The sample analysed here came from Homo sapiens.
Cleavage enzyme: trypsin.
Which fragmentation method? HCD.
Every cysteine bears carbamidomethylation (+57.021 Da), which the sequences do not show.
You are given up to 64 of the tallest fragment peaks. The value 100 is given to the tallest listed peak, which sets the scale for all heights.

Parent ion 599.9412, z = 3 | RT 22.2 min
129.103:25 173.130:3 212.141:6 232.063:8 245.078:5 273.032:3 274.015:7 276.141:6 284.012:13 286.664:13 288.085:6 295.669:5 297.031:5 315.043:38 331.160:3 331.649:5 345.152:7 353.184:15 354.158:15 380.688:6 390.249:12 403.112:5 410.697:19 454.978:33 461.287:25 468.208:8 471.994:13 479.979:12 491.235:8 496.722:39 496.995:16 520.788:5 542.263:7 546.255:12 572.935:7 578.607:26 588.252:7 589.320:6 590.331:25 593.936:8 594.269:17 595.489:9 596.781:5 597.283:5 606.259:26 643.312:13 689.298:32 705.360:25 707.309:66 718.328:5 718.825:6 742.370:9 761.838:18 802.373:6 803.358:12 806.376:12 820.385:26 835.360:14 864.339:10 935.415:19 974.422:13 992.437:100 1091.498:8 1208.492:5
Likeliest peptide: KM[Oxidation]SGADTVGDDDEASRK - very strong, 99%
Error: +9.5 ppm | Matched intensity: 78% | Backbone bonds with an ion: 13 of 16 | Source protein: Regulator of G-protein signaling 3 (RGS3, P49796) | Location: 1005-1021 | Protein's organism: Homo sapiens | Residues whose order the peaks leave open: G4-A5, S15-K17
Peak annotations: 390.249: y3; 461.287: y4; 590.331: y5; 295.669: y5++; 705.360: y6; 353.184: y6++; 820.385: y7; 410.697: y7++; 935.415: y8; 468.208: y8++; 992.437: y9; 496.722: y9++; 1091.498: y10; 546.255: y10++; 596.781: y11++; 718.328: y14++; 761.838: y15++; 835.360: y16++; 276.141: b2; 491.235: b5; 606.259: b6; 707.309: b7; 354.158: b7++; 806.376: b8; 1208.492: b12; 129.103: y1-H2O; 286.664: y5-H2O++; 802.373: y7-H2O; 803.358: y7-NH3; 974.422: y9-H2O; 212.141: b2-CH4SO; 542.263: b6-CH4SO; 588.252: b6-H2O; 643.312: b7-CH4SO; 689.298: b7-H2O; 345.152: b7-H2O++; 578.607: precursor-CH4SO+++; 593.936: precursor-H2O+++; 594.269: precursor-NH3+++; 245.078: internal-DE; 288.085: internal-GDD; 403.112: internal-GDDD; 597.283: y11++ 13C; 718.825: y14++ 13C